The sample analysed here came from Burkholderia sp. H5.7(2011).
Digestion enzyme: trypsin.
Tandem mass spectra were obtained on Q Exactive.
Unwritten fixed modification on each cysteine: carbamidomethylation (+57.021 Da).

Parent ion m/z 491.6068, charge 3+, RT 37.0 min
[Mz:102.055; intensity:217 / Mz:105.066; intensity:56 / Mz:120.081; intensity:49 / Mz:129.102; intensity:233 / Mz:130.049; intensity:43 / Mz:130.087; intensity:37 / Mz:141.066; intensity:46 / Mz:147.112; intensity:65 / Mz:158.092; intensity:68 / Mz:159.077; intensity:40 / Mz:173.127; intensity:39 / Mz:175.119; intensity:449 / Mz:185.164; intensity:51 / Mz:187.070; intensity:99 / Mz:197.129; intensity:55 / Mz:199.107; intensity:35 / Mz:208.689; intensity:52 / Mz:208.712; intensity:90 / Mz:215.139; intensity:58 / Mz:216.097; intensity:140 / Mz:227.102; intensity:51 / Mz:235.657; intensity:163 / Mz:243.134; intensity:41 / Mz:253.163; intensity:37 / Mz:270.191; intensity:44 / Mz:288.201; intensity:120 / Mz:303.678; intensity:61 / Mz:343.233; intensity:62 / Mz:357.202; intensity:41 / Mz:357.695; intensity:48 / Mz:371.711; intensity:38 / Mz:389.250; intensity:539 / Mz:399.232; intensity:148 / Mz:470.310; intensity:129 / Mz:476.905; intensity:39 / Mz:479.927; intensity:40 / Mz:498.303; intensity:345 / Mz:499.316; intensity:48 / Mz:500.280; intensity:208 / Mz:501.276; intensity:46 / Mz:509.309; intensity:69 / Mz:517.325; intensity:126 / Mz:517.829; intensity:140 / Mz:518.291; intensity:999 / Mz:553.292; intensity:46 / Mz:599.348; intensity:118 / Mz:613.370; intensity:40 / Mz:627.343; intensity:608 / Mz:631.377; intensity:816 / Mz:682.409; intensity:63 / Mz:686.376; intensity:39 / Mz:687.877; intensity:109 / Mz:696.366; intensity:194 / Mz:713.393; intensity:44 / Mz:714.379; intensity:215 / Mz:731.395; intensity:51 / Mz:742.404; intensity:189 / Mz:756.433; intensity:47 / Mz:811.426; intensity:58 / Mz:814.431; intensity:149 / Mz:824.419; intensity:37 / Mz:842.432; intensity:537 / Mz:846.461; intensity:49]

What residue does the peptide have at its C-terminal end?
The residue is arginine (R).

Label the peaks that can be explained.
imm. E = 102.055, y1-NH3 = 158.092, y1 = 175.119, TL-H2O internal = 197.129, TL internal = 215.139, SQ internal = 216.097, LE internal = 243.134, b2-NH3 = 253.163, b2 = 270.191, y2 = 288.201, b6²⁺ = 357.695, y6-NH3²⁺ = 371.711, y3 = 389.250, b3 = 399.232, a4 = 470.310, b4 = 498.303, y4-H2O = 500.280, y4 = 518.291, a5 = 599.348, y5-H2O = 613.370, b5 = 627.343, y5 = 631.377, a6 = 686.376, b6-H2O = 696.366, b6 = 714.379, y6-NH3 = 742.404, b7-H2O = 824.419, b7 = 842.432, y7 = 846.461

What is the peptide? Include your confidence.
LREVESQLETLR
Estimated confidence: secure, 99%
Not ruled out: -

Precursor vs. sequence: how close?
The m/z should be 491.6071 in theory, so the error is -0.6 ppm.

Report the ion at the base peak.
Peak m/z 518.291 -> y4: the last 4 residues (ETLR), charge 1+.

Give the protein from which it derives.
Chromosome partition protein Smc (smc, A0AAW3N787, Burkholderia ubonensis), residues 265 to 276; it is shared, with other genes numbering 1.

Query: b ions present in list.
b2, b3, b4, b5, b6 and b7.